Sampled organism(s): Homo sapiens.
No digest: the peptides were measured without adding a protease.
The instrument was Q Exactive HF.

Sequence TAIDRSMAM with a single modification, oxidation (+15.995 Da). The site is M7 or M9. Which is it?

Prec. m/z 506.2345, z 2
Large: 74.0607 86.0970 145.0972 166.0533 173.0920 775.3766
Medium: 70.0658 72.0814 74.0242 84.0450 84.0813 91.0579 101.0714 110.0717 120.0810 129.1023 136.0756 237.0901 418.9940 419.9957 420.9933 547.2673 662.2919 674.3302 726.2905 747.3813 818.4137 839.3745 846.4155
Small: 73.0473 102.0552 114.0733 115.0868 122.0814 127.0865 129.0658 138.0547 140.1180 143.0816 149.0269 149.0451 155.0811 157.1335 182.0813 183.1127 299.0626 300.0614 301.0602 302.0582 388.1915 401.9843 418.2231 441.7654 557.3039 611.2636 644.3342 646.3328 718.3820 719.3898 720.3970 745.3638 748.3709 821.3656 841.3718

With the modification at M9, the peptide reads TAIDRSMAM[Oxidation]. The observation of y1 at 166.0533, y2 at 237.0901 and b7 at 775.3766 is consistent with M9 and inconsistent with M7.

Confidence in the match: secure, 99%
Identified fragments:
a1 74.0607
Imm-L/I 86.0970
y1-CH4SO 102.0552
a2 145.0972
b2-H2O 155.0811
y1 166.0533
b2 173.0920
y2 237.0901
b7^2 388.1915
y5-CH4SO 547.2673
b5 557.3039
y5 611.2636
b6 644.3342
y6-CH4SO 662.2919
y6 726.2905
a7 747.3813
b7 775.3766
a8 818.4137
y7-H2O 821.3656
y7 839.3745
b8 846.4155